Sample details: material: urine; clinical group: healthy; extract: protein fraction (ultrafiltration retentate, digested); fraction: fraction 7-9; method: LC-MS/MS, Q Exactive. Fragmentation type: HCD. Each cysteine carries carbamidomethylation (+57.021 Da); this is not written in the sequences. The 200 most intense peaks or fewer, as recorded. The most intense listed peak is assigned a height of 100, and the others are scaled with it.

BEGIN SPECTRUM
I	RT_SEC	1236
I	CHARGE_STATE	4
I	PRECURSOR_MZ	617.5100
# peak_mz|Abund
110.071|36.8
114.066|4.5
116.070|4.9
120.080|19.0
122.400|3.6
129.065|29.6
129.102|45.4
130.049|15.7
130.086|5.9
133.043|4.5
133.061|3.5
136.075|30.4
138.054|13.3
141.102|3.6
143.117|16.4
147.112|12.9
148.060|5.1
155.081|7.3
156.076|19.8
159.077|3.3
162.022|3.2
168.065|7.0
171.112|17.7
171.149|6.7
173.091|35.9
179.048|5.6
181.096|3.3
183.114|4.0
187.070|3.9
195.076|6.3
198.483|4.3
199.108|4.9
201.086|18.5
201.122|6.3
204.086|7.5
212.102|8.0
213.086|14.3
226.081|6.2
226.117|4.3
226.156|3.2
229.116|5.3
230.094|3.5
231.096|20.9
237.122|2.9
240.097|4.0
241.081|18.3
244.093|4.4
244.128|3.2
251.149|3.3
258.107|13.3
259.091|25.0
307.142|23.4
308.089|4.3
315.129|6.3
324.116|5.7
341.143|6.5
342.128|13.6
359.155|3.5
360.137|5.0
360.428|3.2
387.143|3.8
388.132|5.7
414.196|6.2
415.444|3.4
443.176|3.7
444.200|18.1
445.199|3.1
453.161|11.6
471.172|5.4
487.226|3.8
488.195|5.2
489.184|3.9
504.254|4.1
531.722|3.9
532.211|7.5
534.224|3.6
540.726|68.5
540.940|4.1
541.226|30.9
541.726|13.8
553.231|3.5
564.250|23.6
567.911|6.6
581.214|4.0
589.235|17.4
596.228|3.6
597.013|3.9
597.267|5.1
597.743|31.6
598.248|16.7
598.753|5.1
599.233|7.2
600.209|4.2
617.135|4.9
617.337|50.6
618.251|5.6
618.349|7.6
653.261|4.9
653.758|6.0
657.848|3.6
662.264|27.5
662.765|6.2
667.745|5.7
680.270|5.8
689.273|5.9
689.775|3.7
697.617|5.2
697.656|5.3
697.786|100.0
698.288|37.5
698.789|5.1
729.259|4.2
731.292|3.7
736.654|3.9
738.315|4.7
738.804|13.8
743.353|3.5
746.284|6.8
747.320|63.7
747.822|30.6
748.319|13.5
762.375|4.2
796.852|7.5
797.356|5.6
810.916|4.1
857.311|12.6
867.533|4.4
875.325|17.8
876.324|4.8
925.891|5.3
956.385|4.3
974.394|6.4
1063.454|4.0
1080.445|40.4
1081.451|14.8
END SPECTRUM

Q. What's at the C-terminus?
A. The residue is lysine (K).

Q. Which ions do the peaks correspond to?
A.
* 110.071 = immonium H
* 129.065 = b2
* 129.102 = y1-H2O
* 130.086 = y1-NH3
* 133.043 = immonium C(cam)
* 143.117 = internal-VA-CO
* 147.112 = y1
* 171.112 = internal-VA
* 173.091 = internal-AE-CO
* 201.086 = internal-AE
* 201.122 = internal-EV-CO
* 212.102 = internal-NP
* 213.086 = internal-ET-H2O
* 226.081 = internal-EN-H2O
* 229.116 = internal-EV
* 231.096 = internal-ET
* 240.097 = b3-H2O
* 241.081 = internal-EE-H2O
* 244.093 = internal-EN
* 258.107 = b3
* 259.091 = internal-EE
* 307.142 = y2
* 315.129 = internal-AEN
* 341.143 = internal-ENP
* 342.128 = internal-EET-H2O
* 359.155 = a4
* 360.137 = internal-EET
* 387.143 = b4
* 388.132 = internal-EEE
* 414.196 = internal-VAEN
* 444.200 = y3
* 445.199 = y3 iso1
* 488.195 = b5
* 489.184 = internal-EETE
* 532.211 = y8-NH3++
* 540.726 = y8++
* 541.226 = y8++ iso1
* 541.726 = y8++ iso2
* 553.231 = y18++++
* 589.235 = y9-NH3++
* 597.743 = y9++
* 598.248 = y9++ iso1
* 598.753 = y9++ iso2
* 599.233 = b6-H2O
* 653.261 = y10-H2O++
* 653.758 = y10-NH3++
* 662.264 = y10++
* 662.765 = y10++ iso1
* 689.273 = y11-NH3++
* 689.775 = y11-NH3++ iso1
* 697.786 = y11++
* 698.288 = y11++ iso1
* 698.789 = y11++ iso2
* 738.315 = y12-H2O++
* 738.804 = y12-NH3++
* 746.284 = b7
* 747.320 = y12++
* 747.822 = y12++ iso1
* 748.319 = y12++ iso2
* 796.852 = y13++
* 797.356 = y13++ iso1
* 857.311 = b8-H2O
* 875.325 = b8
* 876.324 = b8 iso1
* 925.891 = y15++
* 956.385 = b9-H2O
* 974.394 = b9
* 1080.445 = y8
* 1081.451 = y8 iso1

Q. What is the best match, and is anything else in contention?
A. GAEETEEEVVAENPCQNHHCK, very high, 99%